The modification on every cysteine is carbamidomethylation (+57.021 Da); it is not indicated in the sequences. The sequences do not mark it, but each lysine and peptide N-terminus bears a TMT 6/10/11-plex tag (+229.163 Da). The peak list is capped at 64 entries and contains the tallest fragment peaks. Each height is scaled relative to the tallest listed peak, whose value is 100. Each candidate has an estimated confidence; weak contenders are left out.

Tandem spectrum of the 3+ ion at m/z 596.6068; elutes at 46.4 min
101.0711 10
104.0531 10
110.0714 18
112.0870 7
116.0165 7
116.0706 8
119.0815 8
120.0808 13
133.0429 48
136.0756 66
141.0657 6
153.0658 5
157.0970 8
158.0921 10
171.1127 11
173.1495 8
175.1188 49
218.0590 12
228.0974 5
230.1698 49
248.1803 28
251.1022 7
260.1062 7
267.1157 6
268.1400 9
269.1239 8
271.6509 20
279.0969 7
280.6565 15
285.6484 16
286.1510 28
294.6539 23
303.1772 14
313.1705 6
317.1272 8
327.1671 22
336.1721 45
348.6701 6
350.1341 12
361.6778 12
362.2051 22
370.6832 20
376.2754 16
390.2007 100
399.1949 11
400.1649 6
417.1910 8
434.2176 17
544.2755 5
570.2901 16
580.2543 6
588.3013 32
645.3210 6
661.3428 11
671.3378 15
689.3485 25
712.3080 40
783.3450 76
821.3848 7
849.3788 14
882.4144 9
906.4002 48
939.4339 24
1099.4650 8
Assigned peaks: 101.07: immonium Q | 104.05: immonium M | 112.09: immonium R-NH3 | 133.04: immonium C(cam) | 136.08: immonium Y | 157.10: internal-GV | 158.09: y1-NH3 | 171.11: internal-VA | 175.12: y1 | 218.06: internal-CG | 230.17: intact tag | 251.10: internal-DY-CO | 260.11: internal-MQ | 279.10: internal-DY | 286.15: y2-NH3 | 303.18: y2 | 317.13: internal-CGV | 350.13: internal-ADY | 362.21: a1 | 390.20: b1 | 417.19: y3-NH3 | 434.22: y3 | 570.29: b3-H2O | 580.25: y4-NH3 | 588.30: b3 | 671.34: b4-H2O | 689.35: b4 | 712.31: y5 | 783.35: y6 | 821.38: a5 | 849.38: b5 | 882.41: y7 | 906.40: b6 | 939.43: y8 | 1099.47: y9
Proposed peptide: CPTTCGVADYMQR (0.99)
Modified residues: only the fixed ones; Monoisotopic mass: 1786.8004 Da; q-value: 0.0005; Protein match: Fibrinogen gamma chain (FGG, I3JVB3); Protein positions: 41-53; Taxon: Oreochromis niloticus; Measured neutral mass: 1786.799 Da; Peptide ends: one end was not made by the enzyme

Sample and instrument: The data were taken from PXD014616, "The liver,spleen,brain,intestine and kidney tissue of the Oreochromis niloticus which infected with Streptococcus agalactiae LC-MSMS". organism=Oreochromis niloticus niloticus. Tissue lysis in urea/SDS, reduction, alkylation, trypsin digestion, TMT labelling, pooling, high-pH reversed-phase fractionation, then nanoLC C18 with Q Exactive MS/MS (m/z 350-1300). Conditions of this sample: fraction: 10. Protease for the digest: trypsin. Data were collected with HCD fragmentation on Q Exactive.